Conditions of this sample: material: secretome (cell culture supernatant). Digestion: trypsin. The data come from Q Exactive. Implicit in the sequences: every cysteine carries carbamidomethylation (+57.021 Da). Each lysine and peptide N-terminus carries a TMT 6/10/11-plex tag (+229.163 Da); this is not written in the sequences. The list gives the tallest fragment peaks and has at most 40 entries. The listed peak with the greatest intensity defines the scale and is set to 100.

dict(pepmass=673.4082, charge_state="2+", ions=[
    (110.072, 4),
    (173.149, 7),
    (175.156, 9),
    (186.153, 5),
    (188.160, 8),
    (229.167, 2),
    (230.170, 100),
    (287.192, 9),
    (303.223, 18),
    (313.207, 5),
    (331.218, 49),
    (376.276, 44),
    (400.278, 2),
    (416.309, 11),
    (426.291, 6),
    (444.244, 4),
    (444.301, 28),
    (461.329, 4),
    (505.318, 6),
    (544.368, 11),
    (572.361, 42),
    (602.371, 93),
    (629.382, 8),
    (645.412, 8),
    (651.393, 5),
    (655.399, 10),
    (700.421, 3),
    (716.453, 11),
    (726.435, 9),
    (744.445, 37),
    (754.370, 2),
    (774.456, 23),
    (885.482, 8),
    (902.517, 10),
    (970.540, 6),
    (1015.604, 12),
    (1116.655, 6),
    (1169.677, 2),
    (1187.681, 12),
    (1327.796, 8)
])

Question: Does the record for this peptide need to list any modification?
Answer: No, none to report.

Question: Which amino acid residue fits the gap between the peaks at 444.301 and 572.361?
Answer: The step is 128.060; glutamine (Q) has residue mass 128.059 and matches it.

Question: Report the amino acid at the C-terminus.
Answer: Lysine, i.e. K.

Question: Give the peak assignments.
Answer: y1+ +K at 376.276, y2+ +E at 505.318, y3+ +P at 602.371, y5+ +TA at 774.456, y6+ +Q at 902.517, y7+ +L at 1015.604, b1+ +T at 331.218, b2+ +L at 444.301, b3+ +Q at 572.361, b5+ +TA at 744.445, b7+ +PE at 970.540, y6-NH3+ at 885.482, b2-H2O+ at 426.291, b4-H2O+ at 655.399, b5-H2O+ at 726.435, a1+ at 303.223, a2+ at 416.309, a3+ at 544.368, a5+ at 716.453, cleaved tag at 230.170

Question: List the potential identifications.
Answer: TLQTAPEK
Reliability: secure

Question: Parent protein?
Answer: Nucleolar complex protein 3 homolog (NOC3L, Q8WTT2), residues 140 to 147.

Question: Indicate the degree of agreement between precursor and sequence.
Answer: The expected m/z is 673.4082, making the error 0.0 ppm.

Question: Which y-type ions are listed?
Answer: y1, y2, y3, y5, y6 and y7.

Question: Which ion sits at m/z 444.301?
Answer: The peak at m/z 444.301 comes from b2+, that is, the first 2 residues (TL), charge 1+.